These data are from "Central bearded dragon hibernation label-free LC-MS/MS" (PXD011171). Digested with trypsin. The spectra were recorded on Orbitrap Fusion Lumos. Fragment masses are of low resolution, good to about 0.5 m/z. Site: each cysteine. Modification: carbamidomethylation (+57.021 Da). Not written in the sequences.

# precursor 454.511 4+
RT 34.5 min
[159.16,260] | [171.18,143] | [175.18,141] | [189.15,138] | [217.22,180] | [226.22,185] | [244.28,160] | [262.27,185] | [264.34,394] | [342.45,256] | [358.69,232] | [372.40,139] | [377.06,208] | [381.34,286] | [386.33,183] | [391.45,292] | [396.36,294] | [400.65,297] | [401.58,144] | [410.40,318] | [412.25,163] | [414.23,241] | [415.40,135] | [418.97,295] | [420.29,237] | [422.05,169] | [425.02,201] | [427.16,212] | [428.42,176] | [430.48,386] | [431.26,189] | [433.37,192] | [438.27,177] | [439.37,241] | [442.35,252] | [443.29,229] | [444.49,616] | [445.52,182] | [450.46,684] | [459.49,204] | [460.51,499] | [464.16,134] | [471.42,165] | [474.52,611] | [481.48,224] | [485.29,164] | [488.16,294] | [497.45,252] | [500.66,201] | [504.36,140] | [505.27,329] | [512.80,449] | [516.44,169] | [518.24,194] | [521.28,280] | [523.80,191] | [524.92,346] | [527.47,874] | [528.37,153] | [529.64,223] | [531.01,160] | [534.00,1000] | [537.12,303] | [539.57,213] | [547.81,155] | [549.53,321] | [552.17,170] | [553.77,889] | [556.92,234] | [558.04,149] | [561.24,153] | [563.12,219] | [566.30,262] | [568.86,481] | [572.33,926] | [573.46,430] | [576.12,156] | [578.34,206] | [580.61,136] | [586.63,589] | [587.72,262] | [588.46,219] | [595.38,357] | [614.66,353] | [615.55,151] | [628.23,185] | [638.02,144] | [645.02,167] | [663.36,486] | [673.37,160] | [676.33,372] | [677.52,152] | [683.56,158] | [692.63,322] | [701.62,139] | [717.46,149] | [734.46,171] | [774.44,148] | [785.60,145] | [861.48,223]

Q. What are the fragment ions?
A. [(527.47, "y5+"), (264.34, "y5++"), (420.29, "y8++ +SPK"), (692.63, "y13++"), (534.00, "y15+++ +SK"), (561.24, "b5+"), (381.34, "b7++ +SL"), (645.02, "b12++"), (785.60, "b15++ +PLA"), (414.23, "b4-H2O+"), (430.48, "y4+ or b12+++"), (528.37, "y5+ isotope")]

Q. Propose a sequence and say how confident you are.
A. TDSKESLKSSPKPLAVK - 99%